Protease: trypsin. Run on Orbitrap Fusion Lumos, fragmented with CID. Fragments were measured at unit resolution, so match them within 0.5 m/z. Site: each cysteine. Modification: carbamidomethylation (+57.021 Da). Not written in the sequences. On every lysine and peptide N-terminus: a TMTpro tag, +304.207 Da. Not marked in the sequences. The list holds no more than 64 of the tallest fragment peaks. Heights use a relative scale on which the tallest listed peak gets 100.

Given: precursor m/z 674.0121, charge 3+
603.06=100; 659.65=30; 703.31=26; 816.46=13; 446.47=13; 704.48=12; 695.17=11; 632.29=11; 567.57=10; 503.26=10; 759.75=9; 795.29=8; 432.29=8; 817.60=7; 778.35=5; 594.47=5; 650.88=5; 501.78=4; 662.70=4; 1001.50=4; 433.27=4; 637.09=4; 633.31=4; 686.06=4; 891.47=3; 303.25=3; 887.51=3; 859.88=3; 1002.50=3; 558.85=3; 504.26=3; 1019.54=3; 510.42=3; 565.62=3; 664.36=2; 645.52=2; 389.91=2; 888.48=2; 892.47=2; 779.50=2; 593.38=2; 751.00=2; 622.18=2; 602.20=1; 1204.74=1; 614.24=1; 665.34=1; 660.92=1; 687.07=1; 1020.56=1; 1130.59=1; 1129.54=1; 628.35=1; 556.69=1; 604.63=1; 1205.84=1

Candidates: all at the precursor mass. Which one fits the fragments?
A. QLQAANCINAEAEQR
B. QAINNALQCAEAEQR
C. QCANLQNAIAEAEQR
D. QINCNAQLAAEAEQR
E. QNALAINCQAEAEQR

C, i.e. QCANLQNAIAEAEQR. Number of matched b and y ions: 10 for A, 8 for B, 18 for C, 7 for D and 7 for E.

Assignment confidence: 99%
Interpreted peaks: 303.25 y2, 432.29 y3, 446.47 b5 2+, 503.26 y4, 504.26 y4 iso1, 567.57 b7 2+, 603.06 b8 2+, 632.29 y5, 633.31 y5 iso1, 659.65 b9 2+, 664.36 b3, 665.34 b3 iso1, 695.17 b10 2+, 703.31 y6, 704.48 y6 iso1, 759.75 b11 2+, 778.35 b4, 779.50 b4 iso1, 795.29 b12 2+, 816.46 y7, 817.60 y7 iso1, 887.51 y8, 888.48 y8 iso1, 891.47 b5, 892.47 b5 iso1, 1019.54 b6, 1020.56 b6 iso1, 1129.54 y10